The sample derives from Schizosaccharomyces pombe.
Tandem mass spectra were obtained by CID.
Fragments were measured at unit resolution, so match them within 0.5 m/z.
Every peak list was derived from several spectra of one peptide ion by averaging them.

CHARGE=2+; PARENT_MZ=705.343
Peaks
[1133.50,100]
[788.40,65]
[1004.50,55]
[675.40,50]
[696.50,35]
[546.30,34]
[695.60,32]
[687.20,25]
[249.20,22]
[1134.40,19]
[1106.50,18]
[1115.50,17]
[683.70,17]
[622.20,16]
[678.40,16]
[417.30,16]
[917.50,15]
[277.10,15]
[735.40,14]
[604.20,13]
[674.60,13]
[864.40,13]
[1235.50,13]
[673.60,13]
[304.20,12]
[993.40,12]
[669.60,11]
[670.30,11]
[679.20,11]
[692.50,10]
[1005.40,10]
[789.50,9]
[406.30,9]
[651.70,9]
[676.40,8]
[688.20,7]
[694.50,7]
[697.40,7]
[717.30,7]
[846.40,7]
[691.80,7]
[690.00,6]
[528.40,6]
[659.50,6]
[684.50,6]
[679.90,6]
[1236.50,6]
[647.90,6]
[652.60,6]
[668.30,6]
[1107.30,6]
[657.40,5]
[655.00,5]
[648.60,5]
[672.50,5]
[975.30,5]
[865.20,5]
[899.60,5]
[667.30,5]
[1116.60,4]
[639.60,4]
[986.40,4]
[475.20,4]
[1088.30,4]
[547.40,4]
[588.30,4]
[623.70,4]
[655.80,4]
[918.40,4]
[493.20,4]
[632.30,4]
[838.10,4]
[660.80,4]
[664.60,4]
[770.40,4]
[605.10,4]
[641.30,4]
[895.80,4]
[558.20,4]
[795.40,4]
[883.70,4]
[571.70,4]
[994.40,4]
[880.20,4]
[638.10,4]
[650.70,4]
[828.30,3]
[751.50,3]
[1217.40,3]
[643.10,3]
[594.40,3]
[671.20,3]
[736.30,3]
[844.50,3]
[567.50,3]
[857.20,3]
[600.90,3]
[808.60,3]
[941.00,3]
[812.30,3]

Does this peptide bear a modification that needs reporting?
Negative.

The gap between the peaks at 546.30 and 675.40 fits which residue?
Taking the difference yields 129.10, in agreement with glutamate (E), residue mass 129.04.

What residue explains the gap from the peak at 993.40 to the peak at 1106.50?
The distance between the peaks is 113.10, which fits the residue mass of leucine or isoleucine (L/I), 113.08.

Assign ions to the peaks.
304.20: y2+
417.30: y3+
546.30: y4+
675.40: y5+
788.40: y6+
917.50: y7+
1004.50: y8+
1133.50: y9+
277.10: b2+
406.30: b3+
493.20: b4+
622.20: b5+
735.40: b6+
864.40: b7+
993.40: b8+
1106.50: b9+
1235.50: b10+
657.40: y5-H2O+
770.40: y6-H2O+
986.40: y8-H2O+
1115.50: y9-H2O+
475.20: b4-H2O+
604.20: b5-H2O+
717.30: b6-H2O+
846.40: b7-H2O+
249.20: a2+
696.50: parent-H2O++
547.40: y4+ iso1
605.10: b5-H2O+ iso1
676.40: y5+ iso1
736.30: b6+ iso1
789.50: y6+ iso1
918.40: y7+ iso1
994.40: b8+ iso1
1005.40: y8+ iso1
1107.30: b9+ iso1
1134.40: y9+ iso1
1236.50: b10+ iso1

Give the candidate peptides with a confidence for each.
YIESELEELER [high]

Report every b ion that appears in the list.
b2, b3, b4, b5, b6, b7, b8, b9 and b10.

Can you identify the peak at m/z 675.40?
What appears at m/z 675.40 is y5+, namely the last 5 residues (EELER), charge 1+.